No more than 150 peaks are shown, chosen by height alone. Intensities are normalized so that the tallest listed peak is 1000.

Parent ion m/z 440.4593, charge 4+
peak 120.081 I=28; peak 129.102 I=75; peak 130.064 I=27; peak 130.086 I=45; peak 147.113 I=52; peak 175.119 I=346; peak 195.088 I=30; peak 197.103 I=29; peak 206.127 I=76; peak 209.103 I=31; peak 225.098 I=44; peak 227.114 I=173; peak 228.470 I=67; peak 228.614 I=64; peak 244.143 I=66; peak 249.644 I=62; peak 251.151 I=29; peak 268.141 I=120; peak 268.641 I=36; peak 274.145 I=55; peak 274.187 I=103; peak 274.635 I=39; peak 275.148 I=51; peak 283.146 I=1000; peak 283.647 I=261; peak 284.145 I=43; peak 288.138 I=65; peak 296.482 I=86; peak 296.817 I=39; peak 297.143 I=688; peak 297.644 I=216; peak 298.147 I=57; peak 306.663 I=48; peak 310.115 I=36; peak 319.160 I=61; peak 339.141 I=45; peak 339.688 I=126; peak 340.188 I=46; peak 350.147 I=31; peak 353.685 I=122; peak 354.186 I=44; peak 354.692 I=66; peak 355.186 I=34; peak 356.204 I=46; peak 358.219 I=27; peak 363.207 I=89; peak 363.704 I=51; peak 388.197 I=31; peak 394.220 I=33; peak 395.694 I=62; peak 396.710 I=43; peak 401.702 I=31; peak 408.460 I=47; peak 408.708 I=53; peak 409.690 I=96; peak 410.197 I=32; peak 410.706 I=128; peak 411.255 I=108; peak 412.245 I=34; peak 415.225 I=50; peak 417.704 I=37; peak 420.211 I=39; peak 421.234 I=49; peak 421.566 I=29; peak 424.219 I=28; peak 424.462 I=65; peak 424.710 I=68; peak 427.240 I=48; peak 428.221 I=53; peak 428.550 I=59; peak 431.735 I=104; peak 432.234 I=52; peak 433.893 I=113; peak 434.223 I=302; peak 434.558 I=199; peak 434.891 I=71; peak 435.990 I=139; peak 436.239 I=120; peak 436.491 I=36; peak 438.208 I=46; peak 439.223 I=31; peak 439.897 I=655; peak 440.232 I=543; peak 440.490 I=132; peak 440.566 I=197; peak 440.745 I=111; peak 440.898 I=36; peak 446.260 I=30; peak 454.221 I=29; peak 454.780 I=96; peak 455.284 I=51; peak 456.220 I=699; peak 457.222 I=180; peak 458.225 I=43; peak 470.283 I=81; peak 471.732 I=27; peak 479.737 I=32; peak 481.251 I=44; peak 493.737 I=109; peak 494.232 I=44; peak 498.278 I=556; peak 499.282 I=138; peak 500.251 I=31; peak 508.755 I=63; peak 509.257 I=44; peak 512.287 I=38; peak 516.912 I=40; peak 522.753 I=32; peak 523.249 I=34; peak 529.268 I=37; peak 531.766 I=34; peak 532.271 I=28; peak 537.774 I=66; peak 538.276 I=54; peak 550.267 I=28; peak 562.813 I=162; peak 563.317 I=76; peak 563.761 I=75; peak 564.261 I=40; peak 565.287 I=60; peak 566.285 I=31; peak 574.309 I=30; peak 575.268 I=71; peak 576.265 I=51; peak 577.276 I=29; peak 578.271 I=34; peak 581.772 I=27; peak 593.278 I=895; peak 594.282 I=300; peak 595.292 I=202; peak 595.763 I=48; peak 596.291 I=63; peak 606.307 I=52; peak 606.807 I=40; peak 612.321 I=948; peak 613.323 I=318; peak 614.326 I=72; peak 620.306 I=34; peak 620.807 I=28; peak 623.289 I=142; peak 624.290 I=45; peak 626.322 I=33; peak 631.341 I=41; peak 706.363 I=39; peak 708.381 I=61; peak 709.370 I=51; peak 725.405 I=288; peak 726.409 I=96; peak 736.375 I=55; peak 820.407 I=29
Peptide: M[+15.9949]RRDGWPAM[+15.9949]GIHGDK (90%)
PTMs: oxidation on M1 and oxidation on M9; Elemental formula: C73H115N25O22S2; Protein match: Probable ATP-dependent RNA helicase DDX5 (DDX5, P17844); Position in protein: 361-375; Residues the ladder does not order: M1-D4, G5-W6, P7-A8, G13-D14
Fragment assignments: {"147.11": "y1", "319.16": "y3", "456.22": "y4", "228.61": "y4 2+", "626.32": "y6", "575.27": "b4", "288.14": "b4 2+", "409.69": "b6 2+", "493.74": "b8 2+", "595.76": "b10 2+", "129.10": "y1-H2O", "130.09": "y1-NH3", "438.21": "y4-H2O", "424.46": "prec-CH4SO 4+", "424.71": "prec-CH4SO 4+ isotope", "457.22": "y4 isotope", "458.23": "y4 2nd isotope"}

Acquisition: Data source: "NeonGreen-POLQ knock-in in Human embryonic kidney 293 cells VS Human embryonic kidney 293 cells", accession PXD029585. Sampled organism(s): Homo sapiens. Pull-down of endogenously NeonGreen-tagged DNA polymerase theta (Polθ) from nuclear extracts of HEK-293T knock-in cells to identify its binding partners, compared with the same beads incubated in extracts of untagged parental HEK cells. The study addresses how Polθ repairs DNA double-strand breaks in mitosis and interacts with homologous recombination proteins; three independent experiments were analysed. Digestion was done with trypsin. Acquired on Orbitrap Exploris 480 with HCD.